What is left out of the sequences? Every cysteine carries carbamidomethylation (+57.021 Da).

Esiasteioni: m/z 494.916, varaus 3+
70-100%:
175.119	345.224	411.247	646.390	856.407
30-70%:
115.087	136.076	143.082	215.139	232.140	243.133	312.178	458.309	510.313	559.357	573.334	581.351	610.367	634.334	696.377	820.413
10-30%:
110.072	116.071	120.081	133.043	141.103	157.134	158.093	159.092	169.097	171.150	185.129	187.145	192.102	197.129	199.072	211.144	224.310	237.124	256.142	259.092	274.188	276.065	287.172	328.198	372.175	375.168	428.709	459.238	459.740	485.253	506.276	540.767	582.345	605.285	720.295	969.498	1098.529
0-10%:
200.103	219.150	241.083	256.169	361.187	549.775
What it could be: {"AALEELCDAVVHR": 0.99}
Modifications: only the fixed ones | Molecular formula: C62H103N19O21S | Calculated monoisotopic mass: 1481.7297 Da | Explained intensity: 40% | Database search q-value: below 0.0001 | Order not shown by the fragments: none
Assignments: {"Imm-H": 110.07, "a2": 115.09, "Imm-C(cam)": 133.04, "b2": 143.08, "y1-NH3": 158.09, "y1": 175.12, "b3": 256.17, "y2": 312.18, "int(LEE)": 372.18, "y3": 411.25, "y7^2": 428.71, "y8^2": 485.25, "y4": 510.31, "y9-H2O^2": 540.77, "y9^2": 549.78, "y5": 581.35, "y10-H2O^2": 605.29, "y6": 696.38, "y7": 856.41, "y8": 969.50, "y9": 1098.53}

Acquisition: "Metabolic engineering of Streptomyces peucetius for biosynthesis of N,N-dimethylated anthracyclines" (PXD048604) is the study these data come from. The biological material was derived from Streptomyces peucetius subsp. caesius. Enzyme used for proteolysis: trypsin. Acquired on Q Exactive HF with HCD.